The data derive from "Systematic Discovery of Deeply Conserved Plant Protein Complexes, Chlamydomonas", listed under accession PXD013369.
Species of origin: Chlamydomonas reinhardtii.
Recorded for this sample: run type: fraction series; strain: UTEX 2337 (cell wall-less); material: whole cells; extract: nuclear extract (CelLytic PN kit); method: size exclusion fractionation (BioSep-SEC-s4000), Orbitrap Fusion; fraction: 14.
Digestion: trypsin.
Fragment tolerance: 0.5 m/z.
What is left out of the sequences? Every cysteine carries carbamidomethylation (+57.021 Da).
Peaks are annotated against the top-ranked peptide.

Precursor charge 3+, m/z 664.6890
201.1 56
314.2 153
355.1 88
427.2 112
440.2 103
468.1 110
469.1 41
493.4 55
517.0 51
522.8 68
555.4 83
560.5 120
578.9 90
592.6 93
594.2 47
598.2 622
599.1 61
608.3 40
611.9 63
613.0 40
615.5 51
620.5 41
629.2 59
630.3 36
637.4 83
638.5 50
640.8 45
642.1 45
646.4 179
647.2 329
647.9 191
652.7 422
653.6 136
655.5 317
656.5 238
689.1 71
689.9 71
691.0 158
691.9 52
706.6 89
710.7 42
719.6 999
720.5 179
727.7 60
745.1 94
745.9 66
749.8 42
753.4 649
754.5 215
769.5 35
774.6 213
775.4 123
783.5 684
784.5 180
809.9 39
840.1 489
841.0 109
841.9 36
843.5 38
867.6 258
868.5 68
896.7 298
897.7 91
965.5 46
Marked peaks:
| m/z | ion |
|---|---|
| 201.1 | b2 |
| 314.2 | b3 |
| 355.1 | y7 2+ |
| 427.2 | b4 |
| 468.1 | y4 |
| 469.1 | y4 M+1 |
| 555.4 | b5 |
| 560.5 | y17 3+ |
| 594.2 | b6-H2O |
| 598.2 | y18 3+ |
| 647.2 | y13 2+ |
| 691.0 | y14 2+ |
| 719.6 | y15 2+ |
| 783.5 | y16 2+ |
| 840.1 | y17 2+ |
| 896.7 | y18 2+ |
Top candidate: SILLQGSPESAAELAGGHVR (90%)
Chemical formula: C85H142N26O29; Theoretical neutral mass: 1991.0436 Da; Mass error: +0.8 ppm; Matched intensity: 45%; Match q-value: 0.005; Protein: G8 domain-containing protein (CHLRE_06g279700v5, A0A2K3DPJ3); Taxon: Chlamydomonas reinhardtii